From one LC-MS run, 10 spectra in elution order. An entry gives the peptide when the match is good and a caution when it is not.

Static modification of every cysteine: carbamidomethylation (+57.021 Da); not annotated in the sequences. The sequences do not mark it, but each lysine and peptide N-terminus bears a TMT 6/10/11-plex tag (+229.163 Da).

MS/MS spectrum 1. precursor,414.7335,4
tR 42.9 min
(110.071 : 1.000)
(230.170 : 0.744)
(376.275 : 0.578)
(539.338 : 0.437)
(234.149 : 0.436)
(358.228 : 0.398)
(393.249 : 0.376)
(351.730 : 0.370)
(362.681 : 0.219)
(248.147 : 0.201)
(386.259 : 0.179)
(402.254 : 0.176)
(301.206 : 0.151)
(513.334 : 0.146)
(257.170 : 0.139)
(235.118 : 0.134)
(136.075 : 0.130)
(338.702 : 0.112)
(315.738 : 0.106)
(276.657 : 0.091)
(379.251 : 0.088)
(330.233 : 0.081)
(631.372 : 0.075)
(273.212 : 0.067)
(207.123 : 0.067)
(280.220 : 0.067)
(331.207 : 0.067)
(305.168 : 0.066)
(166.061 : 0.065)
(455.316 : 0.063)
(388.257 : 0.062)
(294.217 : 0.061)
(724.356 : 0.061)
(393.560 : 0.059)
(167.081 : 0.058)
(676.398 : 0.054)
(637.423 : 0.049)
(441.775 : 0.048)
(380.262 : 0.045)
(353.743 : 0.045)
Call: KDT[+79.9663]PHYK (0.99)
Modifications: phosphorylation on T3; Formula: C64[13C]12H122N14[15N]3O21P; Calculated monoisotopic mass: 1654.9052 Da; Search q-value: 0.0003
Labelled peaks:
- imm(H), 110.071
- imm(Y), 136.075
- internal PH-CO, 207.123
- intact tag, 230.170
- internal PH, 235.118
- b(1) 2+, 294.217
- y(3) 2+, 338.702
- b(2) 2+, 351.730
- y(1), 376.275
- b(3)-H3PO4 2+, 393.249
- b(4)-H3PO4 2+, 441.775
- y(2), 539.338
- y(3), 676.398

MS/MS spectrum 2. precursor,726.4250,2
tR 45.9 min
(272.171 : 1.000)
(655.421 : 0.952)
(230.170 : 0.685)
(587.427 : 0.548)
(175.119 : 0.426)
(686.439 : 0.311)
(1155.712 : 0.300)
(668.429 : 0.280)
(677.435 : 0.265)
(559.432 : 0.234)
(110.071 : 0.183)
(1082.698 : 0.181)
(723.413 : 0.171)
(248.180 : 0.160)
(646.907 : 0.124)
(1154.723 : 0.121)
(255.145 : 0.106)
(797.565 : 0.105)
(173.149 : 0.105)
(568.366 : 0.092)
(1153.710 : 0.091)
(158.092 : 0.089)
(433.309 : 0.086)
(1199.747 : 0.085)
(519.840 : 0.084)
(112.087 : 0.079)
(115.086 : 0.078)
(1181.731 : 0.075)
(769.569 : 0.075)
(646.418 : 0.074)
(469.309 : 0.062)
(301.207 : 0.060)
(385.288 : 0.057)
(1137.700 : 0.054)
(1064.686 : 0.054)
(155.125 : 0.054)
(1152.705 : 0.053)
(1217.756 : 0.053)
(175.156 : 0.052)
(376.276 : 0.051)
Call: KPLTTT[+79.9663]PR (0.85); or KPLTT[+79.9663]TPR (0.05)
Positional isomers that this scan does not fully resolve.
Modifications: phosphorylation on T6; Formula: C56[13C]8H113N14[15N]2O19P; Calculated monoisotopic mass: 1450.8315 Da
Labelled peaks, taking the likeliest candidate:
- imm(R-NH3), 112.087
- y(1)-NH3, 158.092
- y(1), 175.119
- intact tag, 230.170
- y(2)-NH3, 255.145
- y(2), 272.171
- a(1), 559.432
- b(1), 587.427
- parent-H3PO4 2+, 677.435
- a(3), 769.569
- b(3), 797.565
- b(6)-H3PO4, 1082.698

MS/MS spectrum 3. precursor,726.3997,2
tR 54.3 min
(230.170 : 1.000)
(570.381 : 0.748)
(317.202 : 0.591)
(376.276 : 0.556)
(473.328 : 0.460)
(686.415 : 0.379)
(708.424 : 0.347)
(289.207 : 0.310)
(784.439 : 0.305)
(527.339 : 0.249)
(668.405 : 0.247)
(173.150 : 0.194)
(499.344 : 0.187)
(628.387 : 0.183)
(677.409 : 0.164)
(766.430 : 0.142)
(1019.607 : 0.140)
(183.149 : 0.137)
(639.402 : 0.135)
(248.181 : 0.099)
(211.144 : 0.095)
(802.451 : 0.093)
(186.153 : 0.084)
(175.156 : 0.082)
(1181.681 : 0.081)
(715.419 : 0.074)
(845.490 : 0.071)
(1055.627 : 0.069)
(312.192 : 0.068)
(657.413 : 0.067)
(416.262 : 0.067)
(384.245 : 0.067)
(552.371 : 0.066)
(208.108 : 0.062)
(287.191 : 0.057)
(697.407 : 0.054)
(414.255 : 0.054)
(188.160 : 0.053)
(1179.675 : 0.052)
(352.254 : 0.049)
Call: SPITSS[+79.9663]PPK (0.90); or SPITS[+79.9663]SPPK (0.10)
Positional isomers that this scan does not fully resolve.
Modifications: phosphorylation on S6; Formula: C56[13C]8H109N12[15N]2O21P; Calculated monoisotopic mass: 1450.7838 Da; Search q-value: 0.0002
Labelled peaks, taking the likeliest candidate:
- internal PI-CO, 183.149
- internal PI, 211.144
- intact tag, 230.170
- a(1), 289.207
- internal PIT, 312.192
- b(1), 317.202
- y(1), 376.276
- b(2), 414.255
- y(2), 473.328
- a(3), 499.344
- b(3), 527.339
- y(3)-H2O, 552.371
- y(3), 570.381
- b(4), 628.387
- y(4)-H3PO4, 639.402
- parent-H3PO4 2+, 677.409
- b(5)-H2O, 697.407
- b(5), 715.419
- b(6)-H3PO4, 784.439

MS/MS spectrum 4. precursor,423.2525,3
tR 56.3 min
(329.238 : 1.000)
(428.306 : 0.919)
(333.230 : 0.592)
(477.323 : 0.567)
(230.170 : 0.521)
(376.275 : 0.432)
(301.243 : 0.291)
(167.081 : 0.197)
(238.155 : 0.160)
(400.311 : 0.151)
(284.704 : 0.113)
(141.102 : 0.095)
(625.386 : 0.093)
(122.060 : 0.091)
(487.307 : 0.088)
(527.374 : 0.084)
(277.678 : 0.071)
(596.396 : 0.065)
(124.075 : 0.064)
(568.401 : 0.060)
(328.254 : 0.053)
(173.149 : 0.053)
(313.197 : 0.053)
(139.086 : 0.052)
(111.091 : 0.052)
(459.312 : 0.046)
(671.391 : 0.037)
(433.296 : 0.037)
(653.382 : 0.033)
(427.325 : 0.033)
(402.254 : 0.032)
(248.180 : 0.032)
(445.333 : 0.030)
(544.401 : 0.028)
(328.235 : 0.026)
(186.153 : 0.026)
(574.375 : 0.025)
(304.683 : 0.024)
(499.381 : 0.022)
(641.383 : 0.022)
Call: VVVS[+79.9663]PTK (0.99)
Modifications: phosphorylation on S4; Formula: C49[13C]8H101N10[15N]2O17P; Calculated monoisotopic mass: 1266.7354 Da
Labelled peaks:
- intact tag, 230.170
- a(1), 301.243
- b(1), 329.238
- y(1), 376.275
- a(2), 400.311
- b(2), 428.306
- y(2)-H2O, 459.312
- y(2), 477.323
- a(3), 499.381
- b(3), 527.374
- y(3), 574.375
- b(4)-H3PO4, 596.396

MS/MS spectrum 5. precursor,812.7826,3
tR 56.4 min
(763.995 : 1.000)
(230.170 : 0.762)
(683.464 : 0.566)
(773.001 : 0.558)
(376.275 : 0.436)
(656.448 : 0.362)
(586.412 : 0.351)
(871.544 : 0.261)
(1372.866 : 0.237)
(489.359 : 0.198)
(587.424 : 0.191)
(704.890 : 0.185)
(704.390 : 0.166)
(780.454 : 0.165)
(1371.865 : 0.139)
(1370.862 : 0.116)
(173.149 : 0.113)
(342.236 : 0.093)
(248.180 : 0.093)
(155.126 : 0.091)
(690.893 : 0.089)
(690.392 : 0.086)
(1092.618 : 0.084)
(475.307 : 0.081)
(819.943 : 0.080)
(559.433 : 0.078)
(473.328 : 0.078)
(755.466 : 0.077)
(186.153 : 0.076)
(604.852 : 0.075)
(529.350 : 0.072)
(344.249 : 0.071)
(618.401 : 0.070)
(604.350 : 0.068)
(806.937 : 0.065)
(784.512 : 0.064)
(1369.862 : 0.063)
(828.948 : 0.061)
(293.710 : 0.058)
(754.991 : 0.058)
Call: RKHS[+79.9663]EEAEFTPPLK (0.98)
Modifications: phosphorylation on S4; Formula: C98[13C]12H178N24[15N]3O32P; Calculated monoisotopic mass: 2435.3182 Da
Labelled peaks:
- intact tag, 230.170
- y(3) 2+, 293.710
- y(4) 2+, 342.236
- y(1), 376.275
- b(4)-H3PO4 2+, 475.307
- y(2), 489.359
- y(3), 586.412
- b(6)-H3PO4 2+, 604.350
- b(6)-H3PO4 2+ 13C, 604.852
- y(4), 683.464
- b(8)-H3PO4 2+, 704.390
- b(8)-H3PO4 2+ 13C, 704.890
- y(5), 784.512

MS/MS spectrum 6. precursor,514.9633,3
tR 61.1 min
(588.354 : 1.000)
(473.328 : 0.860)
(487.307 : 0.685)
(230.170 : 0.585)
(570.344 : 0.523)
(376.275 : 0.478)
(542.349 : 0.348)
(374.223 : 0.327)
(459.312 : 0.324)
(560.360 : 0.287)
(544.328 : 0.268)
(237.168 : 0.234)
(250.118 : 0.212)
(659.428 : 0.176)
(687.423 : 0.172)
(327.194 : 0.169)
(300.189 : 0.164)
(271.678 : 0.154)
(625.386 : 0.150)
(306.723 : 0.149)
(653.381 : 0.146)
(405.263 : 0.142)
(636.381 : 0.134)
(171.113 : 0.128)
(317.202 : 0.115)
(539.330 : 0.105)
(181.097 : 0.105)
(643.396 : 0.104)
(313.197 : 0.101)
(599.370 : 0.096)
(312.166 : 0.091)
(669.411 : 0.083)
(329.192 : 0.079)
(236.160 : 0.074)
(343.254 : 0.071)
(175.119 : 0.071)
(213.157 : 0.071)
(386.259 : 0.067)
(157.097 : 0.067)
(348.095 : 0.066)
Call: LLRQS[+79.9663]PPLPGR (0.90)
Modifications: phosphorylation on S5; Formula: C63[13C]4H117N19[15N]O19P; Calculated monoisotopic mass: 1541.8646 Da; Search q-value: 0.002
Labelled peaks:
- y(1), 175.119
- intact tag, 230.170
- b(3) 2+, 306.723
- y(3)-NH3, 312.166
- y(3), 329.192
- b(1), 343.254
- b(5)-H3PO4 2+, 405.263
- y(5), 539.330
- y(6), 636.381

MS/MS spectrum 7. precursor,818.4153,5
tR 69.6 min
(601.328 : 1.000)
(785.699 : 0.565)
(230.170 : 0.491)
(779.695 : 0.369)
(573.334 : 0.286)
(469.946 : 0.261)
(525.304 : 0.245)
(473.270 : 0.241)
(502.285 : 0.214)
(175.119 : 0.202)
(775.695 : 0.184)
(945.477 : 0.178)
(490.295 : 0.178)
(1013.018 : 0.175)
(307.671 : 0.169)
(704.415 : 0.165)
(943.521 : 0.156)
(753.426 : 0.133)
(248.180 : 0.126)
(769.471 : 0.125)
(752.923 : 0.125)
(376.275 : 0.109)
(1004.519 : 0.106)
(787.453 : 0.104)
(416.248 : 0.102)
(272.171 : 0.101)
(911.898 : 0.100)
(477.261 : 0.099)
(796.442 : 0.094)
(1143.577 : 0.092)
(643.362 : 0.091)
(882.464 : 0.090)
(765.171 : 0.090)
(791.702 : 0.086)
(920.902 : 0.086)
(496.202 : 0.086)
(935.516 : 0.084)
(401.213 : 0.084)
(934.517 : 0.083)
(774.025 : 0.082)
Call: WGQPPSPT[+79.9663]PVPRPPDADPNTPS[+79.9663]PKPLEGRPER (0.60); or WGQPPSPTPVPRPPDADPNT[+79.9663]PS[+79.9663]PKPLEGRPER (0.20); or WGQPPS[+79.9663]PTPVPRPPDADPNTPS[+79.9663]PKPLEGRPER (0.05)
Positional isomers that this scan does not fully resolve.
Labelled peaks, taking the likeliest candidate:
- y(1), 175.119
- intact tag, 230.170
- y(5) 2+, 307.671
- y(3), 401.213
- b(1), 416.248
- y(10) 3+, 469.946
- b(2), 473.270
- y(8) 2+, 477.261
- internal PPDAD, 496.202
- a(3), 573.334
- b(3), 601.328
- y(10) 2+, 704.415
- y(12)-H3PO4 2+, 787.453
- b(6), 882.464
- y(15)-H3PO4 2+, 943.521

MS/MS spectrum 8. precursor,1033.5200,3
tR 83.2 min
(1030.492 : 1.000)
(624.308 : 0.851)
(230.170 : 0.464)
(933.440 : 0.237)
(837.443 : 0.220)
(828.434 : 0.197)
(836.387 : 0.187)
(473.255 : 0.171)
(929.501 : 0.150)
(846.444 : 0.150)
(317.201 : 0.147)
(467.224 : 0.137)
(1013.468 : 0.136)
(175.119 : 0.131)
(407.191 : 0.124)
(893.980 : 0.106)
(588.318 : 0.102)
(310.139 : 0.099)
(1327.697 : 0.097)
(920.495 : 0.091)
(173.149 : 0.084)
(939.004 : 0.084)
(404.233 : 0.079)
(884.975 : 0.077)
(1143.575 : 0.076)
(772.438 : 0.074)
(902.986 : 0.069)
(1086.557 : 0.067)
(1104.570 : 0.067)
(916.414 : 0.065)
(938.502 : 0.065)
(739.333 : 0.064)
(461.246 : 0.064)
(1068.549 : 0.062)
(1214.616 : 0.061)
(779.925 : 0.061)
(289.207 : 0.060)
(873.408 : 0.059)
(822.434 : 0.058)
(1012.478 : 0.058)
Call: SSS[+79.9663]TGNLLDKDDLAIPPPDYGAASR (0.75); or SSST[+79.9663]GNLLDKDDLAIPPPDYGAASR (0.20)
Positional isomers that this scan does not fully resolve.
Labelled peaks, taking the likeliest candidate:
- y(1), 175.119
- intact tag, 230.170
- a(1), 289.207
- internal PPD, 310.139
- b(1), 317.201
- b(2), 404.233
- internal PPPD, 407.191
- y(5), 461.246
- y(9) 2+, 467.224
- b(3)-H3PO4, 473.255
- internal DKD, 588.318
- y(6), 624.308
- y(7), 739.333
- b(11)-H3PO4 2+, 779.925
- y(8), 836.387
- b(12)-H3PO4 2+, 837.443
- b(13)-H3PO4 2+, 893.980
- y(9)-NH3, 916.414
- b(14)-H3PO4 2+, 929.501
- y(9), 933.440
- y(10)-H2O, 1012.478
- y(10)-NH3, 1013.468
- y(10), 1030.492
- b(9)-H3PO4, 1086.557
- y(11), 1143.575
- y(12), 1214.616
- y(13), 1327.697

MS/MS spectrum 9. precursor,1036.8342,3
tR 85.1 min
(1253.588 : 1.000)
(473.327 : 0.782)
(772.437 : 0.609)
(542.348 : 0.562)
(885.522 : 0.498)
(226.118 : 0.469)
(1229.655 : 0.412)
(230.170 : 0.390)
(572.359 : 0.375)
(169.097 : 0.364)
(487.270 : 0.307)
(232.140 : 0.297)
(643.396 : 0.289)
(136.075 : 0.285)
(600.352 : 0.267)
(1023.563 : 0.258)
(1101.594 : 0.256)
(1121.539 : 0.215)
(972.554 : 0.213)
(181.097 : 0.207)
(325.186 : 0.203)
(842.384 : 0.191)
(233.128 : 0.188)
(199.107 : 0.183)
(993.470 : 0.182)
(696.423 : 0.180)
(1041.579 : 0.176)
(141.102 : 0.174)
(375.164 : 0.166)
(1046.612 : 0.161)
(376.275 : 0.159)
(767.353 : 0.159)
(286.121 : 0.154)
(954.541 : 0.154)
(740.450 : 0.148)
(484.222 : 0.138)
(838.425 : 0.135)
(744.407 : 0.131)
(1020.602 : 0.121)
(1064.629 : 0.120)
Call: TSS[+79.9663]ISGPLSPAYTGQVPYNYNQLEGR (0.45); or TS[+79.9663]SISGPLSPAYTGQVPYNYNQLEGR (0.35); or T[+79.9663]SSISGPLSPAYTGQVPYNYNQLEGR (0.10)
Positional isomers that this scan does not fully resolve.
Labelled peaks, taking the likeliest candidate:
- imm(Y), 136.075
- y(3) 2+, 181.097
- intact tag, 230.170
- y(2), 232.140
- internal QVP, 325.186
- internal PYN, 375.164
- b(3)-H3PO4, 487.270
- b(4)-H3PO4, 600.352
- b(6)-H3PO4, 744.407
- b(5)-H2O, 767.353
- b(6), 842.384
- b(8)-H3PO4, 954.541
- y(8), 993.470
- b(9)-H3PO4, 1041.579
- b(9)-H2O, 1121.539
- y(10), 1253.588

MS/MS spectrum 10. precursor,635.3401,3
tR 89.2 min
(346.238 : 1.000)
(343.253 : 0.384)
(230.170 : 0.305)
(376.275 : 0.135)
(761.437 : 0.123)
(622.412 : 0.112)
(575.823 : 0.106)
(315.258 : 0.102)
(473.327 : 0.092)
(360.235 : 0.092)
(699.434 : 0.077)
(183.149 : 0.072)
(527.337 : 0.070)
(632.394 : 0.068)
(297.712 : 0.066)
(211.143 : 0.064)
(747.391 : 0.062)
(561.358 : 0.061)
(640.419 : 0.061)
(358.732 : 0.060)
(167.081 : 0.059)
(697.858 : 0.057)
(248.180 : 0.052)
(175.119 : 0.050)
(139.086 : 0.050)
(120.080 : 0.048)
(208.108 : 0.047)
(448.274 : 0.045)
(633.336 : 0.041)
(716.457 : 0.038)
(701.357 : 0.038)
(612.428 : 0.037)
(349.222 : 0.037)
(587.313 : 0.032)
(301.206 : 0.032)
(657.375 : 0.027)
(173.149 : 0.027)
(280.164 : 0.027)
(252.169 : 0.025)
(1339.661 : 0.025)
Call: IPSIVSS[+79.9663]PLNSPLDR (0.60); or IPSIVS[+79.9663]SPLNSPLDR (0.30)
Positional isomers that this scan does not fully resolve.
Labelled peaks, taking the likeliest candidate:
- y(1), 175.119
- intact tag, 230.170
- a(1), 315.258
- b(1), 343.253
- b(3), 527.337
- y(5), 587.313
- a(4), 612.428
- b(4)-H2O, 622.412
- b(4), 640.419
- y(6), 701.357

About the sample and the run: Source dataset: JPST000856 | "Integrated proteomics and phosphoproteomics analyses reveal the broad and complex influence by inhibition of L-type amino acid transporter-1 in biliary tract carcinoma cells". The sample comes from Homo sapiens. Experimental condition: strain: HuCCT1; material: biliary tract cancer cells; extract: IMAC phosphopeptide enrichment. Peptides were produced with trypsin as the protease. Run on Q Exactive.